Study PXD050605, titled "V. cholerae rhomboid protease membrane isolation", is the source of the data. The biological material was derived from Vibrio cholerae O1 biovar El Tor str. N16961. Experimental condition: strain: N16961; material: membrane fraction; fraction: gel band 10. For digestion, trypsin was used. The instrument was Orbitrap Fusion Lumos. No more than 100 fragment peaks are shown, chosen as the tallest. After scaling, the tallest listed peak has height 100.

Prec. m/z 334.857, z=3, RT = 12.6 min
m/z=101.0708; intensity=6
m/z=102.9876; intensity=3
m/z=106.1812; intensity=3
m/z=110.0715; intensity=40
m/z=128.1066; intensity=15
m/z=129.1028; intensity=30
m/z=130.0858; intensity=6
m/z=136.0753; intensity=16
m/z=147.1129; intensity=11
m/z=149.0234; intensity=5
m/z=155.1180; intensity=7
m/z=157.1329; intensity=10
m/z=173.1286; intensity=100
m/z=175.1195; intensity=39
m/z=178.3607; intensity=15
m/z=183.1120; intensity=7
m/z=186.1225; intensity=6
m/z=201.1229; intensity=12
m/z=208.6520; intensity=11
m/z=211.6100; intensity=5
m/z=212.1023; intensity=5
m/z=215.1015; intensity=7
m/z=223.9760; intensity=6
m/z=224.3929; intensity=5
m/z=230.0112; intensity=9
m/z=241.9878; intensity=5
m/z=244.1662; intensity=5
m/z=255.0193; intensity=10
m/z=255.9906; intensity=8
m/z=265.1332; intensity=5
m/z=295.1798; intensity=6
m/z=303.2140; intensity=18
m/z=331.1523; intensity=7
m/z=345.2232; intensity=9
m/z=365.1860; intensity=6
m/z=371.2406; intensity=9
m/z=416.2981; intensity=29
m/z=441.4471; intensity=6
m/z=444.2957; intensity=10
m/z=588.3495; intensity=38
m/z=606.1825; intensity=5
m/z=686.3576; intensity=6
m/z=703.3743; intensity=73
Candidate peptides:
  VTVDGDIKR (prob. 0.99)
Formula: C42H75N13O15
Matched intensity: 53%
Bonds covered: 6 of 8
Source protein: HTH cro/C1-type domain-containing protein (VC_A0271, Q9KMP9)
Taxon: Vibrio cholerae
Neutral mass: 1001.549 Da
Matched peaks:
| m/z | ion |
|---|---|
| 173.1286 | a2 |
| 175.1195 | y1 |
| 183.1120 | b2-H2O |
| 201.1229 | b2 |
| 208.6520 | y3^2+ |
| 215.1015 | int(VD) |
| 303.2140 | y2 |
| 416.2981 | y3 |
| 588.3495 | y5 |
| 686.3576 | y6-NH3 |
| 703.3743 | y6 |